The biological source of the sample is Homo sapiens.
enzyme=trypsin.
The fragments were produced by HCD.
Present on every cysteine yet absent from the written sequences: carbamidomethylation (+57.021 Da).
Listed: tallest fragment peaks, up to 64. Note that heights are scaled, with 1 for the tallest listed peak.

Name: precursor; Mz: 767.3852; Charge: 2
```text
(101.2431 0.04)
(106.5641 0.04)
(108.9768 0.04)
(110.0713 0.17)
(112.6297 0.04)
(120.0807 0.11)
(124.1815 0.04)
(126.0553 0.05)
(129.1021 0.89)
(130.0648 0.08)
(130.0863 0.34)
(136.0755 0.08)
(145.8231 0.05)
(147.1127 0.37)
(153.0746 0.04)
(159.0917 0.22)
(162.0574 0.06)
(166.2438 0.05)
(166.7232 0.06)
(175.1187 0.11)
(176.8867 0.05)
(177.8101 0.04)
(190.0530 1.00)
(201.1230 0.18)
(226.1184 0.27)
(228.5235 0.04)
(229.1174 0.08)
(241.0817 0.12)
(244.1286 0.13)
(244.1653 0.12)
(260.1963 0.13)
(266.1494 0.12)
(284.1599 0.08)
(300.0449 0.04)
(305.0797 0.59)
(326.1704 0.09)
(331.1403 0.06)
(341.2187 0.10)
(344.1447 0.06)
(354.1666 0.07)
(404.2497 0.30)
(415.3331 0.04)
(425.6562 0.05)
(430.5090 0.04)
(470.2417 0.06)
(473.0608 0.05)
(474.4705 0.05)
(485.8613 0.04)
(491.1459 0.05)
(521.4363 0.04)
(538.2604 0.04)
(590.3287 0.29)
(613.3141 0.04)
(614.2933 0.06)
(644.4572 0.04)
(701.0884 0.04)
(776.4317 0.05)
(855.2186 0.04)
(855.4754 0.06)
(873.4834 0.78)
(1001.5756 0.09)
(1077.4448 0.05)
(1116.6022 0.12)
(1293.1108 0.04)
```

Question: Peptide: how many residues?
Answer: The peptide has 13 residues.

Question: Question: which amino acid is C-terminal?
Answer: Lysine (K).

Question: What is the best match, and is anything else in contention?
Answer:
1) (ac)-M(ox)DLDKPSVWGSLK [high]

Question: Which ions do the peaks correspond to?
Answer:
147.11  y1 +K
260.20  y2 +L
404.25  y4 +GS
590.33  y5 +W
776.43  y7 +SV
873.48  y8 +P
1001.58  y9 +K
1116.60  y10 +D
190.05  b1 +(ac)-M(ox)
305.08  b2 +D
129.10  y1-H2O
130.09  y1-NH3
855.48  y8-H2O
241.08  b2-CH4SO
354.17  b3-CH4SO
162.06  a1
201.12  int. SL
229.12  int. DL
244.13  int. DK
266.15  int. PSV-H2O
284.16  int. PSV
331.14  int. WGS
344.14  int. DLD
470.24  int. PSVW
614.29  int. PSVWGS
159.09  immonium W

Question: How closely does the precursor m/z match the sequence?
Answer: theoretical_mz=767.3845; error=+0.9 ppm.